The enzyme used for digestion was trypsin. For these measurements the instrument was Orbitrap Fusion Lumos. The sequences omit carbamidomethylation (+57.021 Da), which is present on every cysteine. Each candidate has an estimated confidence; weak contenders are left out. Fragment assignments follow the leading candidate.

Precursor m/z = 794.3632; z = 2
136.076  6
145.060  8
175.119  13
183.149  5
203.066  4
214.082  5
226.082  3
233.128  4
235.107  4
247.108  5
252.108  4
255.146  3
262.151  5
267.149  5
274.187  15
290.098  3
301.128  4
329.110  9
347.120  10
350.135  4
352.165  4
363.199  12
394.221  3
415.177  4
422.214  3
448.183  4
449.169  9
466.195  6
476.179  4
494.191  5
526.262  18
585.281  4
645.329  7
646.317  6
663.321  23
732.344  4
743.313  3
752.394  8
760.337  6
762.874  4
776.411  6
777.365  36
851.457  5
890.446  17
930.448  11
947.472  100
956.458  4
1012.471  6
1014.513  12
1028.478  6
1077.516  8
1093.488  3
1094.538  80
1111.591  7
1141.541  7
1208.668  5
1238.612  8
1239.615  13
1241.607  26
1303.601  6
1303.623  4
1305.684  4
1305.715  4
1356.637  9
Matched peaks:
mz,ion
175.119,y(1) +R
262.151,y(2) +S
363.199,y(3) +T
526.262,y(4) +Y
663.321,y(5) +H
777.365,y(6) +N
890.446,y(7) +L
947.472,y(8) +G
1094.538,y(9) +F
1241.607,y(10) +F
1356.637,y(11) +D
145.060,b(2) +GS
347.120,b(4) +SD
494.191,b(5) +F
760.337,y(6)-NH3
930.448,y(8)-NH3
1077.516,y(9)-NH3
214.082,b(3)-H2O
329.110,b(4)-H2O
476.179,b(5)-H2O
466.195,a(5)
203.066,internal SD
252.108,internal NH
290.098,internal SSD
301.128,internal HY
350.135,internal SDF
352.165,internal FFG
422.214,internal GLNH
136.076,imm. Y
Top hit: GSSDFFGLNHYTSR
Certainty: 0.99
PTMs: none | Precursor error: +0.3 ppm | Matched intensity: 69% | Order not fixed by the main ion series: G1-S2